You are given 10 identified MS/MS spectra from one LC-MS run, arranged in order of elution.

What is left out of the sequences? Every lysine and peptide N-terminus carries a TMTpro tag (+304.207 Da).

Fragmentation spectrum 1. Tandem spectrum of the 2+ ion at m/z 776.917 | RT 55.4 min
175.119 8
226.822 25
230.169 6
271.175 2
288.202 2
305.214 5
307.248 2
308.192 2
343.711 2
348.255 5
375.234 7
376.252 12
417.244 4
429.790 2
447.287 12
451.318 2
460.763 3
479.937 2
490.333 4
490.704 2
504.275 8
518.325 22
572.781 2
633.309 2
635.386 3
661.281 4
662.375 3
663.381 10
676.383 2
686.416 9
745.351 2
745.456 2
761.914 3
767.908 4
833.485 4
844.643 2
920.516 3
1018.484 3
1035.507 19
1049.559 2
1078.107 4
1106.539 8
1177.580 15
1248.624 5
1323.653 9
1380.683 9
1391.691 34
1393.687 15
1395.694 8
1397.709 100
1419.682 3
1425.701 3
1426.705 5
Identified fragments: 175.119 -> y1+; 288.202 -> y2+; 375.234 -> y3+; 504.275 -> y4+; 1035.507 -> y9+; 1106.539 -> y10+; 1177.580 -> y11+; 376.252 -> b1+; 447.287 -> b2+; 518.325 -> b3+; 686.416 -> b5+; 833.485 -> b6+; 920.516 -> b7+; 1049.559 -> b8+; 271.175 -> y2-NH3+; 1018.484 -> y9-NH3+; 348.255 -> a1+; 490.333 -> a3+; 767.908 -> prec-H2O++; 661.281 -> int PAFSEE; 305.214 -> whole tag
Likeliest peptide: AAAPAFSEESIR - 99%
Modified residues: only the fixed ones
Molecular formula: C62[13C]7H110N16[15N]2O22

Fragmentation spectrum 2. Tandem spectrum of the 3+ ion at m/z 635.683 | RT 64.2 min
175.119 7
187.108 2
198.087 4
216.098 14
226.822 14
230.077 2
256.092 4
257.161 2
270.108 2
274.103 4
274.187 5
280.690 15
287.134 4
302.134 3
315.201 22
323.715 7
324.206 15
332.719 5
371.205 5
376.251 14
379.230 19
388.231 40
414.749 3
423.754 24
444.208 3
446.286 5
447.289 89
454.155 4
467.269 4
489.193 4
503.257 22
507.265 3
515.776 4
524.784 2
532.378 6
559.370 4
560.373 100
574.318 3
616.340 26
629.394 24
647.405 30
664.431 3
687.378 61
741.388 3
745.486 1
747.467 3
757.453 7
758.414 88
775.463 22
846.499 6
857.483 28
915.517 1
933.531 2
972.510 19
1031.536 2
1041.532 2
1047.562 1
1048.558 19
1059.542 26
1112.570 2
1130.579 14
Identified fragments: 175.119 -> y1+; 274.187 -> y2+; 388.231 -> y3+; 503.257 -> y4+; 616.340 -> y5+; 687.378 -> y6+; 758.414 -> y7+; 857.483 -> y8+; 972.510 -> y9+; 1059.542 -> y10+; 1130.579 -> y11+; 376.251 -> b1+; 447.289 -> b2+; 560.373 -> b3+; 647.405 -> b4+; 775.463 -> b5+; 846.499 -> b6+; 933.531 -> b7+; 1048.558 -> b8+; 257.161 -> y2-NH3+; 371.205 -> y3-NH3+; 741.388 -> y7-NH3+; 1041.532 -> y10-H2O+; 1112.570 -> y11-H2O+; 629.394 -> b4-H2O+; 757.453 -> b5-H2O+; 915.517 -> b7-H2O+; 1031.536 -> b8-NH3+; 532.378 -> a3+; 747.467 -> a5+; 198.087 -> int SQ-H2O; 216.098 -> int SQ; 230.077 -> int DN; 256.092 -> int ASD-H2O; 274.103 -> int ASD; 287.134 -> int SQA; 302.134 -> int SDV
Likeliest peptide: AAISQASDVAALDNVR - 99%
Modified residues: only the fixed ones
Molecular formula: C74[13C]7H138N22[15N]2O28

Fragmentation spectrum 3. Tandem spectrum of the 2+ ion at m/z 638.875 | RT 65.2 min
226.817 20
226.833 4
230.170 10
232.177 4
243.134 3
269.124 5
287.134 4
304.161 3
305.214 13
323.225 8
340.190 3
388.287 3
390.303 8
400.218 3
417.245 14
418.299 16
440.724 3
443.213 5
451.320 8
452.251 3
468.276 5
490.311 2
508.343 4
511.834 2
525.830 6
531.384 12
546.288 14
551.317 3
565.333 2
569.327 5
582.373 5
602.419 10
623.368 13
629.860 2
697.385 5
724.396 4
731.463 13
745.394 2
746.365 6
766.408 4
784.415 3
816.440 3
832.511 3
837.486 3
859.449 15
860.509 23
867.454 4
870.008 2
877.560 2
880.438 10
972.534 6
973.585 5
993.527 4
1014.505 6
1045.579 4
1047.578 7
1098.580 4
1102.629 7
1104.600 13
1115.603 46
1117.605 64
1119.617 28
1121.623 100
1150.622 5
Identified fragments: 304.161 -> y2+; 417.245 -> y3+; 546.288 -> y4+; 746.365 -> y6+; 859.449 -> y7+; 418.299 -> b1+; 531.384 -> b2+; 602.419 -> b3+; 731.463 -> b4+; 860.509 -> b5+; 973.585 -> b6+; 1102.629 -> b7+; 287.134 -> y2-NH3+; 400.218 -> y3-NH3+; 390.303 -> a1+; 832.511 -> a5+; 443.213 -> int LAEE; 305.214 -> whole tag
Likeliest peptide: ILAEEIER - 99%
Modified residues: only the fixed ones
Molecular formula: C50[13C]7H98N12[15N]2O18

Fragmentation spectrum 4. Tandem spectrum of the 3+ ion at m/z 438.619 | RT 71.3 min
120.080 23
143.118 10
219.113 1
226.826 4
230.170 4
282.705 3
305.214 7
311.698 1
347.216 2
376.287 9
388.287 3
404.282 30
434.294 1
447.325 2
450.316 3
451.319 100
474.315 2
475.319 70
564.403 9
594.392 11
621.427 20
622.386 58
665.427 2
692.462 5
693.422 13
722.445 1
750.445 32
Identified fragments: 451.319 -> y1+; 564.403 -> y2+; 282.705 -> y2++; 621.427 -> y3+; 692.462 -> y4+; 404.282 -> b1+; 475.319 -> b2+; 622.386 -> b3+; 693.422 -> b4+; 750.445 -> b5+; 434.294 -> y1-NH3+; 376.287 -> a1+; 447.325 -> a2+; 594.392 -> a3+; 665.427 -> a4+; 219.113 -> int AF; 120.080 -> imm(F); 305.214 -> whole tag
Likeliest peptide: VAFAGLK - 99%
Modified residues: only the fixed ones
Molecular formula: C50[13C]14H106N10[15N]4O14

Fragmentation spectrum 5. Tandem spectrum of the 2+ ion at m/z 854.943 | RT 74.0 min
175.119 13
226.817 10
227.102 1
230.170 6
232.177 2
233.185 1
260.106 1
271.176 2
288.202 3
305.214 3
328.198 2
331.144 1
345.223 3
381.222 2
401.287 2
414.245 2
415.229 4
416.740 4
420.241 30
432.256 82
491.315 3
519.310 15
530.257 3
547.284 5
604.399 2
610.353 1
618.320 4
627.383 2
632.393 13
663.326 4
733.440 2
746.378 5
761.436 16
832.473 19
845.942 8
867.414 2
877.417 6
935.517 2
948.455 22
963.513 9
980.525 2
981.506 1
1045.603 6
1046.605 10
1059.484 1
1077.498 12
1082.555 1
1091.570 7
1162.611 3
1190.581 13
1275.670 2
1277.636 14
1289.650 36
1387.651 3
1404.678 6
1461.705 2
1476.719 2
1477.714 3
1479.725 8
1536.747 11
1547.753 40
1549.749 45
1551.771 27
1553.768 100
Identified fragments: 175.119 -> y1+; 288.202 -> y2+; 345.223 -> y3+; 432.256 -> y4+; 547.284 -> y5+; 618.320 -> y6+; 746.378 -> y7+; 877.417 -> y8+; 948.455 -> y9+; 1077.498 -> y10+; 1190.581 -> y11+; 1289.650 -> y12+; 420.241 -> b1+; 519.310 -> b2+; 632.393 -> b3+; 761.436 -> b4+; 832.473 -> b5+; 963.513 -> b6+; 1091.570 -> b7+; 1162.611 -> b8+; 1277.636 -> b9+; 271.176 -> y2-NH3+; 328.198 -> y3-NH3+; 414.245 -> y4-H2O+; 415.229 -> y4-NH3+; 530.257 -> y5-NH3+; 1059.484 -> y10-H2O+; 491.315 -> a2+; 604.399 -> a3+; 733.440 -> a4+; 935.517 -> a6+; 845.942 -> prec-H2O++; 260.106 -> int MQ; 331.144 -> int AMQ; 305.214 -> whole tag
Likeliest peptide: DVLEAMQADSGIR - 99%
Modified residues: only the fixed ones
Molecular formula: C65[13C]7H122N18[15N]2O25S

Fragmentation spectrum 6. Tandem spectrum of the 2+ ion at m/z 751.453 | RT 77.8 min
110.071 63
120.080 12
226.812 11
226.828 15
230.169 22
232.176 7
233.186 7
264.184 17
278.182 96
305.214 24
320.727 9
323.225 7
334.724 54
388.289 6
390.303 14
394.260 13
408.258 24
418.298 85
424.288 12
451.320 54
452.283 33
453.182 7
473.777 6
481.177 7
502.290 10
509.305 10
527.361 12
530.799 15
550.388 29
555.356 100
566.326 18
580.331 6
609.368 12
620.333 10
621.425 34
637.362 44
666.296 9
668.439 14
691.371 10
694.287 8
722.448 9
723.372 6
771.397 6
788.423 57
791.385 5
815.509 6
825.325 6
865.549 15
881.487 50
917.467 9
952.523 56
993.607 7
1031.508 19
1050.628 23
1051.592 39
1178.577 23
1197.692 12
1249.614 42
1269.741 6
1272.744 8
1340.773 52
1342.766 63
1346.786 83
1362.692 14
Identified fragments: 451.320 -> y1+; 550.388 -> y2+; 621.425 -> y3+; 865.549 -> y5+; 993.607 -> y7+; 1050.628 -> y8+; 452.283 -> b1+; 509.305 -> b2+; 566.326 -> b3+; 637.362 -> b4+; 881.487 -> b6+; 952.523 -> b7+; 1051.592 -> b8+; 424.288 -> a1+; 609.368 -> a4+; 120.080 -> imm(F); 305.214 -> whole tag
Likeliest peptide: FGGALMAVK - 99%
Modified residues: only the fixed ones
Molecular formula: C57[13C]14H118N12[15N]4O16S
Probable co-eluting peptide: IHLFMGGVGNDGHIAFNEPASSLASR (4+, m/z 751.14): 555.356 -> b2+; 620.333 -> y6+; 668.439 -> b3+; 691.371 -> y7+; 788.423 -> y8+; 815.509 -> b4+; 917.467 -> y9+; 1031.508 -> y10+; 1178.577 -> y11+; 1249.614 -> y12+; 1362.692 -> y13+

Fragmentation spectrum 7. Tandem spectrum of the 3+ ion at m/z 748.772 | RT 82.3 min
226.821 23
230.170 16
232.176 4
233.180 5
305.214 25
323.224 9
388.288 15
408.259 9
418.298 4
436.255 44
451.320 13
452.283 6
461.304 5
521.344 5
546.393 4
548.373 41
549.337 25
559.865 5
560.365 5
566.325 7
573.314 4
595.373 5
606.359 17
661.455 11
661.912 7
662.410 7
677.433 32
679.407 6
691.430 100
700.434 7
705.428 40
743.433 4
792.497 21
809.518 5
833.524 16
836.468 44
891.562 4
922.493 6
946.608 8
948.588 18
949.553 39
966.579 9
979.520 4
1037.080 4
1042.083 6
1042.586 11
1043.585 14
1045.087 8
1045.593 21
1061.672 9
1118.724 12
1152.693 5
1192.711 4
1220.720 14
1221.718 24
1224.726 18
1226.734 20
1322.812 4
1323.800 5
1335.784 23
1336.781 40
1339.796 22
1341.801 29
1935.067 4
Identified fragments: 809.518 -> y4+; 1118.724 -> y7+; 559.865 -> y7++; 1322.812 -> y9+; 661.912 -> y9++; 452.283 -> b1+; 566.325 -> b2+; 679.407 -> b3+; 922.493 -> b5+; 979.520 -> b6+; 792.497 -> y4-NH3+; 891.562 -> y5-NH3+; 305.214 -> whole tag; 560.365 -> y7++ iso1; 662.410 -> y9++ iso1
Likeliest peptide: FNLQDGFPLVTTKR - 99%
Modified residues: only the fixed ones
Molecular formula: C91[13C]14H168N22[15N]4O27
Probable co-eluting peptide: MIGVMIKP (2+, m/z 748.96): 548.373 -> y2+; 549.337 -> b2+; 606.359 -> b3+; 661.455 -> y3+; 705.428 -> b4+; 836.468 -> b5+; 948.588 -> y6+; 949.553 -> b6+; 1061.672 -> y7+

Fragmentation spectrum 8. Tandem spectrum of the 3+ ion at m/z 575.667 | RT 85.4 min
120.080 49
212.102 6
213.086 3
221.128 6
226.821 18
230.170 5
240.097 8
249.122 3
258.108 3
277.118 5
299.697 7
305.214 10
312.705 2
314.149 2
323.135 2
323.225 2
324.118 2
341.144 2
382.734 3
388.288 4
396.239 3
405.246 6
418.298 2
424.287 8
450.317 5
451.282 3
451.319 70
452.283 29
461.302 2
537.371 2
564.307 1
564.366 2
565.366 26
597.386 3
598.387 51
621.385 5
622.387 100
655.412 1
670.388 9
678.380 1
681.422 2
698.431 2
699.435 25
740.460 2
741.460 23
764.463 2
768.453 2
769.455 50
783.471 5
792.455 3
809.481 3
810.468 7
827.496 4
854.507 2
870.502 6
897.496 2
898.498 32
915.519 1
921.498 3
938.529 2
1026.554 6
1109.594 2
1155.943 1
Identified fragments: 451.319 -> y1+; 598.387 -> y2+; 299.697 -> y2++; 699.435 -> y3+; 827.496 -> y4+; 452.283 -> b1+; 565.366 -> b2+; 622.387 -> b3+; 769.455 -> b4+; 898.498 -> b5+; 1026.554 -> b6+; 681.422 -> y3-H2O+; 809.481 -> y4-H2O+; 810.468 -> y4-NH3+; 405.246 -> y4-H2O++; 938.529 -> y5-H2O+; 1109.594 -> b7-H2O+; 424.287 -> a1+; 537.371 -> a2+; 741.460 -> a4+; 870.502 -> a5+; 221.128 -> int TF-CO; 240.097 -> int EQ-H2O; 249.122 -> int TF; 258.108 -> int EQ; 277.118 -> int FE; 120.080 -> imm(F); 305.214 -> whole tag
Likeliest peptide: FLGFEQTFK - 99%
Modified residues: only the fixed ones
Molecular formula: C71[13C]14H127N13[15N]4O20

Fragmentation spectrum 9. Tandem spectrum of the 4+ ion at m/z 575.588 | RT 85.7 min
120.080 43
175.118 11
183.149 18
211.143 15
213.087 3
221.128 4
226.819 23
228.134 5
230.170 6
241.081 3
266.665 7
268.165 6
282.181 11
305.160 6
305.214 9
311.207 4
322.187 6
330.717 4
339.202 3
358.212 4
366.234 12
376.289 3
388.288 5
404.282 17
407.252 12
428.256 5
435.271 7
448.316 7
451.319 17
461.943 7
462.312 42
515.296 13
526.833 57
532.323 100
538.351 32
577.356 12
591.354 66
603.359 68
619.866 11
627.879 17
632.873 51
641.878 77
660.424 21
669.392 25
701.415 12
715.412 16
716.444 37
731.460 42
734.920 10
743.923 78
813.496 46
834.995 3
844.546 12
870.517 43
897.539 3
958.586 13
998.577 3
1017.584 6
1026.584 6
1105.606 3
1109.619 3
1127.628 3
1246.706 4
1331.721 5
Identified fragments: 175.118 -> y1+; 322.187 -> y2+; 435.271 -> y3+; 532.323 -> y4+; 266.665 -> y4++; 603.359 -> y5+; 716.444 -> y6+; 813.496 -> y7+; 407.252 -> y7++; 870.517 -> y8+; 1017.584 -> y9+; 404.282 -> b1+; 462.312 -> b3++; 526.833 -> b4++; 591.354 -> b5++; 641.878 -> b6++; 715.412 -> b7++; 743.923 -> b8++; 305.160 -> y2-NH3+; 515.296 -> y4-NH3+; 632.873 -> b6-H2O++; 734.920 -> b8-H2O++; 376.289 -> a1+; 183.149 -> int PL-CO; 211.143 -> int PL; 268.165 -> int GPL; 282.181 -> int PLA; 339.202 -> int GPLA; 358.212 -> int PLF; 120.080 -> imm(F); 305.214 -> whole tag
Likeliest peptide: VSKEETFGPLAPLFR - 99%
Modified residues: only the fixed ones
Molecular formula: C95[13C]14H173N21[15N]4O28

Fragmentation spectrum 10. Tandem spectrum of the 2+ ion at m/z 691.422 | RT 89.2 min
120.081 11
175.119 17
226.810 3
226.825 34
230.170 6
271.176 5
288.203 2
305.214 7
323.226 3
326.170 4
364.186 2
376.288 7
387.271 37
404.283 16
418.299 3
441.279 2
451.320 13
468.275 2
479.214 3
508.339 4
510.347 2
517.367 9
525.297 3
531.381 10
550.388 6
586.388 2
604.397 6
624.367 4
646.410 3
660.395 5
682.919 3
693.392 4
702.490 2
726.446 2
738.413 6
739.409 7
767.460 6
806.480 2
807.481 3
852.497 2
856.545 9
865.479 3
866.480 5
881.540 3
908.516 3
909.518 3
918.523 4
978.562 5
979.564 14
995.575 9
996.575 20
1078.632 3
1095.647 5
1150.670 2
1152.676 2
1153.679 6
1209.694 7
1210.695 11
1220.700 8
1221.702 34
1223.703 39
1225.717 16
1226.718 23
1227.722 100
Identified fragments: 175.119 -> y1+; 288.203 -> y2+; 387.271 -> y3+; 865.479 -> y7+; 978.562 -> y8+; 404.283 -> b1+; 517.367 -> b2+; 604.397 -> b3+; 767.460 -> b4+; 995.575 -> b6+; 271.176 -> y2-NH3+; 586.388 -> b3-H2O+; 376.288 -> a1+; 364.186 -> int LSY; 479.214 -> int SYLD; 305.214 -> whole tag
Likeliest peptide: VLSYLDVLR - 99%
Modified residues: only the fixed ones
Molecular formula: C58[13C]7H109N13[15N]2O17

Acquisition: The proteins had been digested by trypsin. These spectra were measured on Orbitrap Fusion Lumos.